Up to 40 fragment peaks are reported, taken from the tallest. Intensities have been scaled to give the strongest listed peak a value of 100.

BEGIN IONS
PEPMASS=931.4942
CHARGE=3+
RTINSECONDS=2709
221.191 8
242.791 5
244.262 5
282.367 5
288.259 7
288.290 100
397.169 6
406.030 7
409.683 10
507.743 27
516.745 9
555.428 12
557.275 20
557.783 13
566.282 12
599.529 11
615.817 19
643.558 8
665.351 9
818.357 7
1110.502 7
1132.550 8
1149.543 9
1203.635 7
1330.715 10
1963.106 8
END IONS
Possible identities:
1) RFFHDDITVVVIFIDNELLMVEK (0.90)
Molecular formula: C130H202N30O36S
Calculated mass: 2791.4619 Da
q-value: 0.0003
Neutral mass: 2791.461 Da
Residues whose order the peaks leave open: R1-D6, I7-T8, I12-F13, I14-K23
Ion assignments: 1203.635 y10; 818.357 b6; 409.683 b6 2+; 516.745 b8 2+; 566.282 b9 2+; 615.817 b10 2+; 665.351 b11 2+; 507.743 b8-H2O 2+; 557.275 b9-H2O 2+

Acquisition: Experimental condition: organism: Arabidopsis thaliana; strain: Columbia; material: native 2D gel piece of submerged culture medium; genotype: wild type; medium: B5 liquid medium with 1% sucrose; extract: in-gel Lys-C/trypsin digest. The proteins had been digested by trypsin. MS/MS on Q Exactive, fragmentation by HCD.